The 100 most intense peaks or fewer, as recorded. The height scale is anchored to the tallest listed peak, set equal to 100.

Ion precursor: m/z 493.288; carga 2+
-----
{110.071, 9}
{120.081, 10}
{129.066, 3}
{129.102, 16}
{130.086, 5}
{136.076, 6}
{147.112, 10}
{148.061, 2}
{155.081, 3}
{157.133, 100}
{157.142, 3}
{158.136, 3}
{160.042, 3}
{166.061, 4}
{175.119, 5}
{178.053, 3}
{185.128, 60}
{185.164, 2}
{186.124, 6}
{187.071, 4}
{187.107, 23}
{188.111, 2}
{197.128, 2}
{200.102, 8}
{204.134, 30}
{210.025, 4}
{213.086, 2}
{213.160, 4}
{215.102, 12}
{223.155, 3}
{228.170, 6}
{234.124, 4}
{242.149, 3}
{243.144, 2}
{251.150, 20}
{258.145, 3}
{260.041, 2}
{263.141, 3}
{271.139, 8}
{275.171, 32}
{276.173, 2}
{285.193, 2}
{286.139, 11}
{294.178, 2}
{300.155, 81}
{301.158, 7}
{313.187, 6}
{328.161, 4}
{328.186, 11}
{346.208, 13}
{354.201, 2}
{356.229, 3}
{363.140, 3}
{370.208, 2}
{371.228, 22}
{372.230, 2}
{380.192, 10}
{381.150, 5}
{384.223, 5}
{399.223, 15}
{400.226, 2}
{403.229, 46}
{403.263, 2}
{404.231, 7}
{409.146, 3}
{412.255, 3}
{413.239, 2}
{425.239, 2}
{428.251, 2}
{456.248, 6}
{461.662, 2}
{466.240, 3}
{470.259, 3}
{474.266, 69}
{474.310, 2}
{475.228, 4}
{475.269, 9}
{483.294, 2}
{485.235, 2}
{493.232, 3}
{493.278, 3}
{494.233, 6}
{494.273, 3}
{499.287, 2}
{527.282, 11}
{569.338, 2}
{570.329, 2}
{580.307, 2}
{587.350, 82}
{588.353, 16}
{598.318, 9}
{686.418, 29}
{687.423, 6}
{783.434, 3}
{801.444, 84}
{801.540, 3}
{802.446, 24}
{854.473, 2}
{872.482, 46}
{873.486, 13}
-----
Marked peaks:
* 129.066 = int(AG)
* 129.102 = y1-H2O
* 130.086 = y1-NH3
* 147.112 = y1
* 157.133 = a2
* 158.136 = a2 isotope
* 185.128 = b2
* 185.164 = int(VL-CO)
* 186.124 = y2-H2O
* 187.071 = int(AD)
* 187.107 = y2-NH3
* 188.111 = y2-NH3 isotope
* 200.102 = int(AGA)
* 204.134 = y2
* 213.160 = int(VL)
* 215.102 = int(DV)
* 242.149 = int(LAG)
* 258.145 = y3-NH3
* 271.139 = int(AGAA)
* 275.171 = y3
* 276.173 = y3 isotope
* 286.139 = int(ADV)
* 294.178 = y7²⁺
* 300.155 = b3
* 301.158 = b3 isotope
* 313.187 = int(LAGA)
* 328.186 = int(DVL)
* 346.208 = y4
* 371.228 = a4
* 372.230 = a4 isotope
* 399.223 = b4
* 400.226 = b4 isotope
* 403.229 = y5
* 404.231 = y5 isotope
* 474.266 = y6
* 475.269 = y6 isotope
* 587.350 = y7
* 588.353 = y7 isotope
* 686.418 = y8
* 687.423 = y8 isotope
* 783.434 = y9-H2O
* 801.444 = y9
* 802.446 = y9 isotope
* 854.473 = y10-H2O
* 872.482 = y10
* 873.486 = y10 isotope
Rank 1: LADVLAGAAGK (secure)
Calculated mass: 984.5604 Da
Share of listed intensity explained: 81%
Order not fixed by the main ion series: none

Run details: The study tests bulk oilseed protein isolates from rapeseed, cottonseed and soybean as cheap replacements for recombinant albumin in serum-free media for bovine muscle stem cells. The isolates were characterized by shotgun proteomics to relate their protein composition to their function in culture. Alkaline extraction (pH 12.5), acid precipitation (pH 4.5), resolubilization at pH 7.2, 3 kDa ultrafiltration; DTT/IAA, S-trap trypsin digestion; nanoLC C18 100-min gradient, Orbitrap Exploris 480 DDA. Experimental condition: organism: Brassica napus; material: rapeseed protein isolate; extract: alkaline extraction, acid precipitation, soluble at pH 7.2, ultrafiltration 3 kDa. Cleavage enzyme: trypsin. Setup: Orbitrap Exploris 480, HCD.